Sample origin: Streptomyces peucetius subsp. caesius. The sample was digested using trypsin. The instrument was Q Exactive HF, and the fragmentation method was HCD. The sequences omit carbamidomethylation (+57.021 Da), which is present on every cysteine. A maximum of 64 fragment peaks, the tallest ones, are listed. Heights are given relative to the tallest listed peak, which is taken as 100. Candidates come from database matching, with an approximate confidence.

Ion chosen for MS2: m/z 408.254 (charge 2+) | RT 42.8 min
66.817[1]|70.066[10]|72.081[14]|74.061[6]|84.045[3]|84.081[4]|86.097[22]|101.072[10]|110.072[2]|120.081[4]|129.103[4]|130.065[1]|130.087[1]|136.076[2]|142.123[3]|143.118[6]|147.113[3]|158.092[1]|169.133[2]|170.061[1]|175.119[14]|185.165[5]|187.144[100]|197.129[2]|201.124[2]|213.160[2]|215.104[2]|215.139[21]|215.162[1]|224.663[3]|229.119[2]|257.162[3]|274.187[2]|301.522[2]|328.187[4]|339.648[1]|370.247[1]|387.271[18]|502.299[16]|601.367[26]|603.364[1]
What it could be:
* TLVDLVR: firm, 99%
Elemental formula: C36H66N10O11
Theoretical neutral mass: 814.4913 Da
Intensity explained: 80%
Measured neutral mass: 814.493 Da
Order taken from the database: T1-L2
Interpreted peaks: 175.119 [y1 +R], 274.187 [y2 +V], 387.271 [y3 +L], 502.299 [y4 +D], 601.367 [y5 +V], 215.139 [b2 +TL], 158.092 [y1-17], 257.162 [y2-17], 370.247 [y3-17], 197.129 [b2-18], 74.061 [a1], 187.144 [a2], 185.165 [int. LV-28], 201.124 [int. DL-28], 213.160 [int. LV], 215.104 [int. VD], 229.119 [int. DL], 328.187 [int. LVD], 72.081 [imm. V], 86.097 [imm. L/I]